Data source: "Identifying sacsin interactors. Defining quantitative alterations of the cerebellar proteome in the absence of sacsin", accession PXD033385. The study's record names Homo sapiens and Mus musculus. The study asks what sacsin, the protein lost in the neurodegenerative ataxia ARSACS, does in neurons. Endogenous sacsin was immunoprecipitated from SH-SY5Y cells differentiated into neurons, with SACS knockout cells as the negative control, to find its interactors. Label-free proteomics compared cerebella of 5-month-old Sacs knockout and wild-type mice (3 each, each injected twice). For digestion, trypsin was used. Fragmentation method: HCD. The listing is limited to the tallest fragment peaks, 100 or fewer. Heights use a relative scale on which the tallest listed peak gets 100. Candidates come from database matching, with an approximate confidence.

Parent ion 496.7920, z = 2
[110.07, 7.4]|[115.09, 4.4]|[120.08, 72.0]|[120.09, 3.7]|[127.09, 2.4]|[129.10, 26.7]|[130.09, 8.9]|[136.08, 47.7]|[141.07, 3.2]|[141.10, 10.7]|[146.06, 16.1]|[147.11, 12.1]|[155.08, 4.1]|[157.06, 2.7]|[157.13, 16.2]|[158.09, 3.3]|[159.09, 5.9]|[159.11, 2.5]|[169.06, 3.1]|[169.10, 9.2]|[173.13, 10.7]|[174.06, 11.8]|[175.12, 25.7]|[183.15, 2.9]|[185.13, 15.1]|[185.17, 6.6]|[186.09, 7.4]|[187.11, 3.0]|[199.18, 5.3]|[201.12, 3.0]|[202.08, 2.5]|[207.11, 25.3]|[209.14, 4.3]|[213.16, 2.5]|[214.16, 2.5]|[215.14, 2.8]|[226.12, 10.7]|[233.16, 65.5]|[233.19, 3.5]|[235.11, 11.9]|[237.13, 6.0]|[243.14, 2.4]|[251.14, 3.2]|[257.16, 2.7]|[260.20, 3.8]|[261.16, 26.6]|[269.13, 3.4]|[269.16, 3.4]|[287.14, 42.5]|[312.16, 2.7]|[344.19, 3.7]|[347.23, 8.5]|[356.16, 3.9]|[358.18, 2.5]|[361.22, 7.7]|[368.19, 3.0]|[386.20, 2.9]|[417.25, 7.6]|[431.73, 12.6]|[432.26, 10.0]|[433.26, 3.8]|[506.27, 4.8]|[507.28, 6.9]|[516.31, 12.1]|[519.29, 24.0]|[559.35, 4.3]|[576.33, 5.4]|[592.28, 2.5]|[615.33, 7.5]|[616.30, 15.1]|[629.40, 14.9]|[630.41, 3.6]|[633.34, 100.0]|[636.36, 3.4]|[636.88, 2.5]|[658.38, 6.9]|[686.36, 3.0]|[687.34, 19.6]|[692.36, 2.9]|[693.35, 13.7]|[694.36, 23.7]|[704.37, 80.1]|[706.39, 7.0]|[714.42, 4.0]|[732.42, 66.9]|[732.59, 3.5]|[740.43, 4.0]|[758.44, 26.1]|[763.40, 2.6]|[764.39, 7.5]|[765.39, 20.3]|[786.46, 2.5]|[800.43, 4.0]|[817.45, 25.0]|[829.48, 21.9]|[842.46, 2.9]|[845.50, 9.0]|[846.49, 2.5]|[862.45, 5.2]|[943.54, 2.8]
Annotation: 120.08 imm(F); 732.42 y7; 233.16 a2; 129.10 y1-H2O; 261.16 b2; 147.11 y1; 845.50 y8; 130.09 y1-NH3; 347.23 y3; 417.25 b4; 576.33 y5; 714.42 y7-H2O; 260.20 y2; 386.20 internal VGTQ
Peptide call: FLVGTQSLK
Reliability: almost certain, 99%
Formula: C46H77N11O13
Precursor mass error: -0.8 ppm
Cleavages seen: 6 of 8
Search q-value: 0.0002
Precursor neutral mass: 991.569 Da